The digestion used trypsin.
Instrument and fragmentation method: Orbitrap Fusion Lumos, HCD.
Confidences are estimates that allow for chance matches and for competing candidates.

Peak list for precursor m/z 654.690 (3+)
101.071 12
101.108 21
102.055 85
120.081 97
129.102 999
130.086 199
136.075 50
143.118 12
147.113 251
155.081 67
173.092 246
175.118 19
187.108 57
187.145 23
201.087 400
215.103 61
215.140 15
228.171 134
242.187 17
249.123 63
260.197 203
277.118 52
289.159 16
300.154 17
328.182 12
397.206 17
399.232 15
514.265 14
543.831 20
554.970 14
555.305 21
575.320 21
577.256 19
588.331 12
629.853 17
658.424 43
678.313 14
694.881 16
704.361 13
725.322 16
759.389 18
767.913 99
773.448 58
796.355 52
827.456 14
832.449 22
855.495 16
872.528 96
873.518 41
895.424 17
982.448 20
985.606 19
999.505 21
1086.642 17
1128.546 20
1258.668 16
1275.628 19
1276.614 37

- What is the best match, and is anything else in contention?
  1. AEVKFEGDTLVN[Deamidated]RIELK | high

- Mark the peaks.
  y1 (147.113), y2 (260.197), y5 (658.424), y6 (773.448), y7 (872.528), y8 (985.606), y9 (1086.642), y9++ (543.831), y11++ (629.853), y13++ (767.913), y14+++ (554.970), b2 (201.087), b3 (300.154), b5 (575.320), b6 (704.361), y1-H2O (129.102), y1-NH3 (130.086), y2-H2O (242.187), y7-NH3 (855.495), y13-NH3++ (759.389), a2 (173.092), VN[Deamidated]-CO internal (187.108), TL-CO internal (187.145), VN[Deamidated] internal (215.103), TL internal (215.140), VK internal (228.171), FE-CO internal (249.123), FE internal (277.118), RIE internal (399.232), N[Deamidated]RIE internal (514.265), Imm-K (101.108), Imm-E (102.055), Imm-F (120.081), y14+++ 13C (555.305)